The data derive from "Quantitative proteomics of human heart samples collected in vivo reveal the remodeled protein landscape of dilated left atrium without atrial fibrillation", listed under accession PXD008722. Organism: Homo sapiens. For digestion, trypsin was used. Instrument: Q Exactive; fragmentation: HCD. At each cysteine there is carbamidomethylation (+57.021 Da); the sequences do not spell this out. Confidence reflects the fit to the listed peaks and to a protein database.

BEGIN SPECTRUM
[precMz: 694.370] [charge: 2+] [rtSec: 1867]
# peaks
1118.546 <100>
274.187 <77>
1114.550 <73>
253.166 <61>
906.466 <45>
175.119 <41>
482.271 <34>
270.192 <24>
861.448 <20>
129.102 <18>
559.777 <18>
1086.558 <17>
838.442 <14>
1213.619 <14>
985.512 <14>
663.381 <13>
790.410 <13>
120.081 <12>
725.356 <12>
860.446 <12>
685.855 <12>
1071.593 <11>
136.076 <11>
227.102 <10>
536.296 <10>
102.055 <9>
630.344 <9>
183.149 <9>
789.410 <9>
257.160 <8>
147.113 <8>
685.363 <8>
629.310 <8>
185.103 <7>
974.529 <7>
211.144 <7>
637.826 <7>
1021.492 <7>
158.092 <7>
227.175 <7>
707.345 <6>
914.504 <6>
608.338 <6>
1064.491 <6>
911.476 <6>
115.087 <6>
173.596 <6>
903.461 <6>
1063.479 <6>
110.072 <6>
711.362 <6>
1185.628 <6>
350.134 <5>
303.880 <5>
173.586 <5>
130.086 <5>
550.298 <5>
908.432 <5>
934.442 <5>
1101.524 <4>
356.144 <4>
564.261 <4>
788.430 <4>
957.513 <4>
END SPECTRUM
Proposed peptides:
  IRPDNELFEVR | 99%
Share of listed intensity explained: 71%; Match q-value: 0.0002; Protein match: Golgin subfamily A member 1 (GOLGA1, Q92805); Position in protein: 657-667; Precursor neutral mass: 1386.725 Da; Order not fixed by the main ion series: N5-E6
Peak assignments: [(102.055, "immonium E"), (120.081, "immonium F"), (158.092, "y1-NH3"), (175.119, "y1"), (253.166, "b2-NH3"), (257.160, "y2-NH3"), (270.192, "b2"), (274.187, "y2"), (482.271, "b4"), (550.298, "y4"), (559.777, "y9 2+"), (629.310, "y10-NH3 2+"), (637.826, "y10 2+"), (663.381, "y5"), (685.363, "prec-H2O 2+"), (685.855, "prec-NH3 2+"), (707.345, "b6-H2O"), (725.356, "b6"), (838.442, "b7"), (906.466, "y7"), (957.513, "a8"), (985.512, "b8"), (1021.492, "y8"), (1086.558, "a9"), (1101.524, "y9-NH3"), (1114.550, "b9"), (1118.546, "y9"), (1185.628, "a10"), (1213.619, "b10")]